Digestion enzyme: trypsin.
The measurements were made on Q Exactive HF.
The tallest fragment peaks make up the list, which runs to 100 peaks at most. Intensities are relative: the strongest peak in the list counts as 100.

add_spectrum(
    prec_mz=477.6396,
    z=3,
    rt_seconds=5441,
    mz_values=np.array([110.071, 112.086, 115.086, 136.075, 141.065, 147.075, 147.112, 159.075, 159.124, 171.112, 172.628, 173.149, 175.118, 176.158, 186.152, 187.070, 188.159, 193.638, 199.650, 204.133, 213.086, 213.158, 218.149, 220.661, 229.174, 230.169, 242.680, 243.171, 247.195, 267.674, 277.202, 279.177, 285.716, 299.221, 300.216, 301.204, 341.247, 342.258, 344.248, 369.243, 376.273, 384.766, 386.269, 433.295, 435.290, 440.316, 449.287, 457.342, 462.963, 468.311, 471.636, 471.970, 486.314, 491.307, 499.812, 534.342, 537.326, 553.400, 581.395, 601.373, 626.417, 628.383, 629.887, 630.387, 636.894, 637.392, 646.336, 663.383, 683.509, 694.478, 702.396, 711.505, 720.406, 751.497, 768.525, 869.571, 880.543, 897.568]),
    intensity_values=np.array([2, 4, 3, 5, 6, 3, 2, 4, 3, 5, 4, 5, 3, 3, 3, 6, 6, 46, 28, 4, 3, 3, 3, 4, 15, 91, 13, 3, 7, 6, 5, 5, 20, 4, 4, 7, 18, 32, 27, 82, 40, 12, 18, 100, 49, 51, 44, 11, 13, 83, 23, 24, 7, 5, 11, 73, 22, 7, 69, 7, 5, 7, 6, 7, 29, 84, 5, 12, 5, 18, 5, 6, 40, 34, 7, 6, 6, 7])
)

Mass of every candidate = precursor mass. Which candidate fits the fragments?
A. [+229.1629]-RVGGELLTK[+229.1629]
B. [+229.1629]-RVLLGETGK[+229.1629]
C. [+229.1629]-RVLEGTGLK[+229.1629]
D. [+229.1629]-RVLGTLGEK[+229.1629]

Option B, [+229.1629]-RVLLGETGK[+229.1629].

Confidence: near certain, 99%
Peak annotations: [(112.086, "imm(R-NH3)"), (141.065, "TG-H2O internal"), (159.075, "TG internal"), (171.112, "LG internal"), (187.070, "GE internal"), (193.638, "b1^2+"), (213.158, "VL internal"), (230.169, "cleaved tag"), (243.171, "b2^2+"), (267.674, "y3^2+"), (376.273, "y1"), (384.766, "b5^2+"), (386.269, "b1"), (433.295, "y2"), (449.287, "b6^2+"), (457.342, "a2"), (468.311, "b2-NH3"), (471.636, "precursor-H2O^3+"), (471.970, "precursor-H2O^3+ isotope"), (499.812, "b7^2+"), (534.342, "y3"), (581.395, "b3-NH3"), (663.383, "y4"), (683.509, "a4"), (694.478, "b4-NH3"), (702.396, "y5-H2O"), (711.505, "b4"), (720.406, "y5"), (751.497, "b5-NH3"), (768.525, "b5"), (869.571, "a6"), (880.543, "b6-NH3"), (897.568, "b6")]